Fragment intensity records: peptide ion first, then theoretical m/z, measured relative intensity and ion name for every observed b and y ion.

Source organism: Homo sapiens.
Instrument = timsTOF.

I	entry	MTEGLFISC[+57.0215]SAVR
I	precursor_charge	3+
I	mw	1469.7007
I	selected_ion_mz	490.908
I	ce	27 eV
mass/charge	I	annotation
470.24	457	y8(2+)
670.34	1000	y12(2+)
792.40	399	b7

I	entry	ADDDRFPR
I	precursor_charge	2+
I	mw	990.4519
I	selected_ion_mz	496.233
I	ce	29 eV
mass/charge	I	annotation
272.17	1000	y2
302.10	830	b3
417.13	979	b4
419.24	436	y3
573.23	819	b5
720.29	532	b6
817.35	585	b7

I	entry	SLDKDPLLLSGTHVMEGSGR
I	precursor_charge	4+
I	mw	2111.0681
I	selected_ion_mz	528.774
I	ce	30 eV
mass/charge	I	annotation
316.15	86	b3
319.17	182	y3
328.67	341	b6(2+)
376.19	266	y4
436.71	247	y8(2+)
441.75	273	b8(2+)
444.25	307	b4
487.23	113	y9(2+)
505.24	161	y5
515.74	170	y10(2+)
559.26	376	y11(2+)
559.27	518	b5
615.80	784	y12(2+)
636.28	412	y6
656.32	1000	b6
672.34	329	y13(2+)
735.35	125	y7
769.41	209	b7
777.41	84	y15(2+)
872.40	77	y8
882.49	201	b8
995.58	235	b9
1030.47	122	y10
1117.51	139	y11

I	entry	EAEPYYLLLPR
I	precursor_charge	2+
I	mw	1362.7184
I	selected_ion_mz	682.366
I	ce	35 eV
mass/charge	I	annotation
272.17	311	y2
330.13	246	b3
385.26	249	y3
498.34	324	y4
611.42	880	y5
774.49	304	y6
866.39	94	b7
937.55	281	y7
979.48	288	b8
1034.60	1000	y8
1163.65	188	y9

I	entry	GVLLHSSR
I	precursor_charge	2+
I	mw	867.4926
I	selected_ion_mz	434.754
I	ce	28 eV
mass/charge	I	annotation
262.15	113	y2
270.18	140	b3
349.18	401	y3
486.24	1000	y4
520.32	81	b5
599.33	928	y5
694.39	87	b7
712.41	260	y6
811.48	115	y7

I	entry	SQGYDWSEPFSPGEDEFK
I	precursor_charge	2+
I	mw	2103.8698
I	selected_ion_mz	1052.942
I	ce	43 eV
mass/charge	I	annotation
423.22	231	y3
436.18	426	b4
538.25	315	y4
551.21	380	b5
667.29	690	y5
724.31	194	y6
737.29	259	b6
821.37	1000	y7
824.32	259	b7
908.40	338	y8
953.36	278	b8
1050.42	130	b9
1055.47	269	y9
1152.52	569	y10
1197.48	218	b10
1281.56	120	y11
1284.52	449	b11
1368.60	204	y12

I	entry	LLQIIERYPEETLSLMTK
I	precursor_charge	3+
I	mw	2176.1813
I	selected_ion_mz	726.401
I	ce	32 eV
mass/charge	I	annotation
248.16	275	y2
346.70	348	y6(2+)
355.23	558	b3
379.20	302	y3
397.23	167	y7(2+)
433.78	515	b7(2+)
468.32	220	b4
515.31	302	b8(2+)
563.83	334	b9(2+)
574.80	446	y10(2+)
579.32	246	y5
581.40	282	b5
628.36	282	b10(2+)
656.33	406	y11(2+)
692.40	177	y6
734.38	466	y12(2+)
793.45	161	y7
798.90	734	y13(2+)
855.44	623	y14(2+)
866.55	138	b7
911.98	587	y15(2+)
922.49	131	y8
976.01	1000	y16(2+)
1016.05	521	b17(2+)
1029.61	180	b8
1032.56	564	y17(2+)
1051.53	351	y9
1148.59	121	y10
1311.65	246	y11
1485.79	190	b12

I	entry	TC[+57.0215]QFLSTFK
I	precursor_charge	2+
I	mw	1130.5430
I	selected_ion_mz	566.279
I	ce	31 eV
mass/charge	I	annotation
262.09	212	b2
294.18	163	y2
390.14	153	b3
395.23	283	y3
482.26	224	y4
537.21	232	b4
595.34	451	y5
650.30	133	b5
742.41	1000	y6
870.47	648	y7
985.44	135	b8
1030.50	189	y8

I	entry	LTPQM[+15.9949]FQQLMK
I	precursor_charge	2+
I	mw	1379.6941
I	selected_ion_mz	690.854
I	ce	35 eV
mass/charge	I	annotation
278.15	613	y2
312.19	412	b3
391.24	546	y3
647.35	496	y5
794.42	353	y6
862.41	605	b7
941.46	1000	y7
990.47	319	b8
1069.52	294	y8
1103.56	706	b9
1166.57	386	y9
1267.62	319	y10

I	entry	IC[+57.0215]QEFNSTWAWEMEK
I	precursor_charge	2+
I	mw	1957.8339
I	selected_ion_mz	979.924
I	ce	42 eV
mass/charge	I	annotation
274.12	447	b2
276.16	610	y2
402.18	340	b3
407.20	698	y3
531.22	717	b4
536.24	686	y4
678.29	635	b5
722.32	447	y5
792.33	314	b6
793.35	377	y6
879.37	459	b7
979.43	453	y7
980.41	1000	b8
1080.48	591	y8
1167.51	447	y9
1281.56	226	y10
1423.61	365	b11
1428.63	428	y11
1557.67	421	y12

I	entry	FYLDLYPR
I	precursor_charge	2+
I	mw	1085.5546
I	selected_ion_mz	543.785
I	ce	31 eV
mass/charge	I	annotation
311.14	138	b2
435.24	536	y3
548.32	298	y4
663.35	332	y5
776.43	1000	y6
939.49	608	y7

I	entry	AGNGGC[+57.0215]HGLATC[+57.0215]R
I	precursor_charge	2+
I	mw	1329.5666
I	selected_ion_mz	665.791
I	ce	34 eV
mass/charge	I	annotation
300.13	112	b4
436.20	285	y3
507.23	1000	y4
517.18	120	b6
620.32	430	y5
654.24	306	b7
677.34	475	y6
711.26	273	b8
814.40	364	y7
824.35	421	b9
895.38	169	b10
974.43	273	y8
996.43	364	b11
1031.45	95	y9
1088.47	182	y10

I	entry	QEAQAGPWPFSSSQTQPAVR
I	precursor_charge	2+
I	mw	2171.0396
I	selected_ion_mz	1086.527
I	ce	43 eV
mass/charge	I	annotation
442.28	966	y4
528.24	1000	b5
585.26	229	b6
868.39	602	b8
1060.54	297	y10
1304.66	491	y12